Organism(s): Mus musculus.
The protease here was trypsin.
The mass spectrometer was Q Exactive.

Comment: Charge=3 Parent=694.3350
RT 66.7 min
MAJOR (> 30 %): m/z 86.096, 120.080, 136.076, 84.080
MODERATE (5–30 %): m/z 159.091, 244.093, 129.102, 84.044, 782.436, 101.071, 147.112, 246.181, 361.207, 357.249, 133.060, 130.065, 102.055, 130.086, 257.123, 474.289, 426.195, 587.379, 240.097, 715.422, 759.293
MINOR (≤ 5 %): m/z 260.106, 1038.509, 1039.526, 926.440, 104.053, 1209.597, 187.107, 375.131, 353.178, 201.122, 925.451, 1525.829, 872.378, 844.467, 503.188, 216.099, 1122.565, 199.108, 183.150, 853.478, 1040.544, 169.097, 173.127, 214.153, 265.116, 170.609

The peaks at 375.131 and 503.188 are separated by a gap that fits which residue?
The separation is 128.057, consistent with glutamine (Q) at residue mass 128.059.

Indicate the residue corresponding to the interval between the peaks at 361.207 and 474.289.
Peak-to-peak difference 113.082; matches leucine or isoleucine (L/I), residue mass 113.084.

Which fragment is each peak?
147.112 → y1 +K
246.181 → y2 +V
361.207 → y3 +D
474.289 → y4 +L
587.379 → y5 +L
715.422 → y6 +Q
844.467 → y7 +E
1122.565 → y9 +DY
1209.597 → y10 +S
244.093 → b2 +DQ
375.131 → b3 +M
503.188 → b4 +Q
759.293 → b6 +QQ
872.378 → b7 +L
129.102 → y1-18
130.086 → y1-17
216.099 → a2
173.127 → int(LS-28)
201.122 → int(LS)
257.123 → int(QQ)
260.106 → int(QM)
84.044 → imm. E-18
84.080 → imm. K-17
86.096 → imm. L/I
101.071 → imm. Q
102.055 → imm. E
104.053 → imm. M
136.076 → imm. Y

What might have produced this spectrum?
DQMQQQLSDYEQLLDVK (prob. 0.99)

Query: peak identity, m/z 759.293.
At m/z 759.293 the ion is b6, which denotes the first 6 residues (DQMQQQ), charge 1+.